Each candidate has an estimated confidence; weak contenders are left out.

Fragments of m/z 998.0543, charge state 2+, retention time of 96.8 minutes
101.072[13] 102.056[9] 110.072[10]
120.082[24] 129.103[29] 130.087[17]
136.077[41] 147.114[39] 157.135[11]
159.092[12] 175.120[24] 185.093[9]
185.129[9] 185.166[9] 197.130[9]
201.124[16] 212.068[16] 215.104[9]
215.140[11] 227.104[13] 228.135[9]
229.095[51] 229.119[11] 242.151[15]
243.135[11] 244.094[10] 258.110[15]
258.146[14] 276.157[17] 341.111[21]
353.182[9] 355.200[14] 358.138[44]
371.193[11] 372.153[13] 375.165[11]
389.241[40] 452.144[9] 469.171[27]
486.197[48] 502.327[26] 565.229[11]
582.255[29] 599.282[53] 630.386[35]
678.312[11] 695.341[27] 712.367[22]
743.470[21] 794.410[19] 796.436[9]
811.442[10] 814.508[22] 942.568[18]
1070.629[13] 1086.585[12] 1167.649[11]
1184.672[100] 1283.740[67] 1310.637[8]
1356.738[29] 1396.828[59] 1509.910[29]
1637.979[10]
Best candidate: NNEQLLVNQQAIQILEK
Posterior probability: 99%
Modified residues: none; Formula: C86H147N25O29; Explained intensity: 78%; Cleavages seen: 15 of 16; Source protein: Guanylate-binding protein 6 (GBP6, Q6ZN66); Protein positions: 17-33; Organism: Homo sapiens; Precursor neutral mass: 1994.094 Da
Labelled peaks: 101.072 is imm. Q, 102.056 is imm. E, 129.103 is y1-18, 130.087 is y1-17, 147.114 is y1, 157.135 is int AI-28, 185.129 is int AI, 212.068 is b2-17, 215.140 is int LE-28, 229.095 is b2, 242.151 is int QL, 243.135 is int LE, 244.094 is int NE, 258.110 is int EQ, 258.146 is y2-18, 276.157 is y2, 341.111 is b3-17, 353.182 is int EQL-18, 358.138 is b3, 371.193 is int EQL, 372.153 is int NEQ, 389.241 is y3, 469.171 is b4-17, 486.197 is b4, 502.327 is y4, 582.255 is b5-17, 599.282 is b5, 630.386 is y5, 695.341 is b6-17, 712.367 is b6, 743.470 is y6, 794.410 is b7-17, 811.442 is b7, 814.508 is y7, 942.568 is y8, 1070.629 is y9, 1167.649 is y10-17, 1184.672 is y10, 1283.740 is y11, 1396.828 is y12, 1509.910 is y13, 1637.979 is y14

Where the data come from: Organism(s): Homo sapiens. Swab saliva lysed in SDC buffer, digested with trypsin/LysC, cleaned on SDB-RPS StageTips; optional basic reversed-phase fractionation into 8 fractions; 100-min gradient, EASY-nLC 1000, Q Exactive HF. The peptide ions were fragmented by HCD.